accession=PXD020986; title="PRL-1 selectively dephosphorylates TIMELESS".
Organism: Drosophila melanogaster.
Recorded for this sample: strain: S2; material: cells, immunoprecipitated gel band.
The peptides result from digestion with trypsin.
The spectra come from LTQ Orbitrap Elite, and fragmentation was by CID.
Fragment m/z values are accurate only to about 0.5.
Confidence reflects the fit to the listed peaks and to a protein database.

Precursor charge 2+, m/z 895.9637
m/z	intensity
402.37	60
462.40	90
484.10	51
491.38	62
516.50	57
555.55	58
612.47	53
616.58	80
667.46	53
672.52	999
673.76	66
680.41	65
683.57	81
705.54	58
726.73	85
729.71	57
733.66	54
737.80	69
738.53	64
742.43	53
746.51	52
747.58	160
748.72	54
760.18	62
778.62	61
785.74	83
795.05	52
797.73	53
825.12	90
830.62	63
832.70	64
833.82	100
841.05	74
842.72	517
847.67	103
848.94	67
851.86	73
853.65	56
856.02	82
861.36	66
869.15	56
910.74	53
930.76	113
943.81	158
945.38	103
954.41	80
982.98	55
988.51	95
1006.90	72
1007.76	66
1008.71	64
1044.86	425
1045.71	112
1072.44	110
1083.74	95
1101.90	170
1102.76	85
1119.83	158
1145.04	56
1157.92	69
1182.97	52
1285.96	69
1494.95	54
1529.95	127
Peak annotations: 462.40: y4, 672.52: y6, 785.74: y7, 842.72: y8, 943.81: y9, 1044.86: y10, 1157.92: y11, 1285.96: y12, 747.58: b7, 1006.90: b10, 1119.83: b11, 1529.95: b15, 616.58: b6-18, 729.71: b7-18, 830.62: b8-18, 988.51: b10-18, 1101.90: b11-18, 748.72: b7+i, 1045.71: y10+i
Assignment: ATFAS[Formyl]QITTGIPIAESR 0.35; or [Formyl]-ATFASQITTGIPIAESR 0.30; or AT[Formyl]FASQITTGIPIAESR 0.20
Protein: Period circadian protein (per, P07663); Neutral mass: 1789.913 Da